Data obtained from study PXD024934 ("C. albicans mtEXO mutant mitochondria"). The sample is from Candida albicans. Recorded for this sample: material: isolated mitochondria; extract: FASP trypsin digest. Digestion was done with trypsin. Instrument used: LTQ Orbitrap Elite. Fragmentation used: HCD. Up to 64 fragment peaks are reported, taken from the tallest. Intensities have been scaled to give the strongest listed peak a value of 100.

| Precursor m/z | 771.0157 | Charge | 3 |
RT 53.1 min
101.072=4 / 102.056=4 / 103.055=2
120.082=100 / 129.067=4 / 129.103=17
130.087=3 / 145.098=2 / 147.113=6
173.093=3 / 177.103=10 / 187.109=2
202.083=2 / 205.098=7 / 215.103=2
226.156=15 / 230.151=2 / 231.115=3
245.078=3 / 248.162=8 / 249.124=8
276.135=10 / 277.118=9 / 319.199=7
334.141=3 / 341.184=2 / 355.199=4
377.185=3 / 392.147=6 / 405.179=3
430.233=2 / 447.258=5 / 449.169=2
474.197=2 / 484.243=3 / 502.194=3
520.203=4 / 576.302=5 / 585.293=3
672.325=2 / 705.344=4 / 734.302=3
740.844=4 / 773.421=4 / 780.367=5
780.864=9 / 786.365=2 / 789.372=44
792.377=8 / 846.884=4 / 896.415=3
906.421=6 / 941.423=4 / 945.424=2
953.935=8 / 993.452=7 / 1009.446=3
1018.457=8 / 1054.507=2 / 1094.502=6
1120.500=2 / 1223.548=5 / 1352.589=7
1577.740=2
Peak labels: y1 +K (147.113), y2 +T (248.162), y3 +A (319.199), y4 +Q (447.258), y5 +E (576.302), y6 +E (705.344), y7 +S (792.377), y8 +N (906.421), y9 +S (993.452), y10 +T (1094.502), y11 +E (1223.548), y12 +E (1352.589), y13++ +K (740.844), y14 +P (1577.740), y14++ (789.372), y15++ +D (846.884), y16++ +V (896.415), y17++ +D (953.935), y18++ +E (1018.457), y20++ +GF (1120.500), b2 +AG (129.067), b3 +F (276.135), b4 +E (405.179), b5 +D (520.203), b7 +VD (734.302), y1-H2O (129.103), y1-NH3 (130.087), y2-H2O (230.151), y4-NH3 (430.233), y14-H2O++ (780.367), y14-NH3++ (780.864), y17-NH3++ (945.424), y18-H2O++ (1009.446), b5-H2O (502.194), a2 (101.072), a4 (377.185), int. AT-CO (145.098), int. AT (173.093), int. GF-CO (177.103), int. DV-CO (187.109), int. SN (202.083), int. GF (205.098), int. DV (215.103), int. PK (226.156), int. ED (245.078), int. FE-CO (249.124), int. FE (277.118), int. GFE (334.141), int. DPK (341.184), int. PKE (355.199), int. FED (392.147), int. GFED (449.169), int. PKEE (484.243), int. PKEET (585.293), int. PKEETS (672.325), immonium E (102.056), immonium F (120.082)
ID: AGFEDVDPKEETSNSEEQATK - 0.99
PTMs: none
Elemental formula: C95H147N25O42
Calculated monoisotopic mass: 2310.0135 Da
Matched intensity: 96%
Protein match: Mitochondrial import inner membrane translocase subunit TIM50 (TIM50, Q59W44)
Location: 66-86
Precursor neutral mass: 2310.025 Da
Residues the ladder does not order: none